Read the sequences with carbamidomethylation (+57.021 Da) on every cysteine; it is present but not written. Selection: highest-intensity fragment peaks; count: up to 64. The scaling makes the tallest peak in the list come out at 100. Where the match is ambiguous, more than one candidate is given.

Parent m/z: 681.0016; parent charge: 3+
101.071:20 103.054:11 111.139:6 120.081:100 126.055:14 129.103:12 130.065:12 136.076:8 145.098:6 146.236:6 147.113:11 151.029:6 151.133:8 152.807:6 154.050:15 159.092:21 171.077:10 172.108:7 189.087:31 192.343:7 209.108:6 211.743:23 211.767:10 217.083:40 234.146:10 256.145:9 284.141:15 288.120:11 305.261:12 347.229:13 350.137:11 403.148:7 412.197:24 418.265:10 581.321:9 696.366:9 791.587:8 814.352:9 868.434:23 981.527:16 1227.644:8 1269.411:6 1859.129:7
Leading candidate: SEADPWQFVITADYALSK (firm)
PTMs: none
Chemical formula: C94H137N21O30
Intensity explained: 68%
Source protein: Porin (H16_A3402, Q0K6A1)
Location: 324-341
Organism: Cupriavidus necator
Neutral mass: 2039.983 Da
Labelled peaks: 101.07 is Q immonium, 120.08 is F immonium, 129.10 is y1-18, 136.08 is Y immonium, 147.11 is y1, 159.09 is W immonium, 189.09 is a2, 217.08 is b2, 234.15 is y2, 256.15 is int(PW-28), 284.14 is int(PW), 288.12 is b3, 347.23 is y3, 350.14 is int(ADY), 403.15 is b4, 412.20 is int(PWQ), 418.27 is y4, 581.32 is y5, 696.37 is y6, 814.35 is b7, 868.43 is y8, 981.53 is y9

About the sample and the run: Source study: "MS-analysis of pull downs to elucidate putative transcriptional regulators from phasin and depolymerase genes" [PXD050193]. In terms of species, the sample is from Cupriavidus necator H16. Experimental condition: strain: Re2058/pCB113 (derived from H16); material: promoter pull-down eluate from crude protein extract; medium: mineral salts medium with canola oil and urea; treatment: promoter DNA pull-down. Digestion was done with trypsin. MS/MS acquired on Q Exactive HF. These are deconvoluted peaks, so an ion of higher charge, the precursor included, can appear at its 1+ m/z.